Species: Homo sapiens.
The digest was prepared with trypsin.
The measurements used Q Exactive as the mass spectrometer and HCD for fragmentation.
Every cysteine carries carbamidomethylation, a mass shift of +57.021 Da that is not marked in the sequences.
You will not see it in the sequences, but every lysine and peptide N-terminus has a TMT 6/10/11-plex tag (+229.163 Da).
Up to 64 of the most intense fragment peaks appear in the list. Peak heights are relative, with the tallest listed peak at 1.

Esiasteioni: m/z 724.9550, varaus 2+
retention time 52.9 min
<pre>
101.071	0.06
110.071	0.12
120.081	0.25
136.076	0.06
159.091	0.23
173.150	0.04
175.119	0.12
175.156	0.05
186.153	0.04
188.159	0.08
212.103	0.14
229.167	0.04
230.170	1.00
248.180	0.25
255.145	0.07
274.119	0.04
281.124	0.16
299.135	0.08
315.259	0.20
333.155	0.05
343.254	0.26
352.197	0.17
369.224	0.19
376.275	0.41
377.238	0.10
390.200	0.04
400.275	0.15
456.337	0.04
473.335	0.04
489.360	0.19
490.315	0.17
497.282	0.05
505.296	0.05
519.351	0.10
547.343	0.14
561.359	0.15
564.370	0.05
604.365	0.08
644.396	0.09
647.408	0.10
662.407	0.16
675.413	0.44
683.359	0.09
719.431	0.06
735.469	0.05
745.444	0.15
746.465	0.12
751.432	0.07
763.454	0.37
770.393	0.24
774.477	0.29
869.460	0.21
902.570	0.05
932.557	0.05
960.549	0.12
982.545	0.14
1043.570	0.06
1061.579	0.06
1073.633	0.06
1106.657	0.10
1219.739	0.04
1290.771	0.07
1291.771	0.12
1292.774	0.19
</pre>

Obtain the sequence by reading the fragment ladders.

With a charge of 2+, the precursor at m/z 724.9550 amounts to 1447.895 Da as a neutral molecule.

The y series is read from the C-terminus and starts from water plus a proton (19.018):
y1 376.275: +357.257 = K(+229.16)
y2 489.360: +113.085 = L/I
y 902.570: +413.210 = a stretch that the mass alone does not identify
y 1106.657: +204.087 = a gap that may be F + G (this step gives no order)
Last y ion to whole peptide (MH+): 342.25 = L/I with the terminal +229.16

b ladder as read from the N-terminus, with a proton (1.007) as the base:
b1 343.254: +342.247 = L/I with the terminal +229.16
b2 400.275: +57.021 = G
b3 547.343: +147.068 = F
b5 774.477: +227.134 = a gap that may be A + R, or L/I + N, or Q + V (this step gives no order)
b6 960.549: +186.072 = W
b7 1073.633: +113.084 = L/I
Remainder from the last b ion to MH+ minus water: 357.26 = K(+229.16)

That gives LGF<gap 227.134>WLK; these steps do not settle the rest. Leu and Ile weigh the same, so both are written L.

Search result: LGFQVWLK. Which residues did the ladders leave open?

- QV: calculated 227.127, observed 227.134
Total: 1447.896 Da calculated, 1447.895 Da from the precursor.

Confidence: 99%
Ions assigned: imm. Q (101.071); imm. F (120.081); imm. W (159.091); cleaved tag (230.170); a1 (315.259); int GFQ (333.155); b1 (343.254); y1 (376.275); b2 (400.275); y2 (489.360); a3 (519.351); b3 (547.343); b5 (774.477); y5 (902.570); a6 (932.557); b6 (960.549); b7 (1073.633); y7 (1106.657)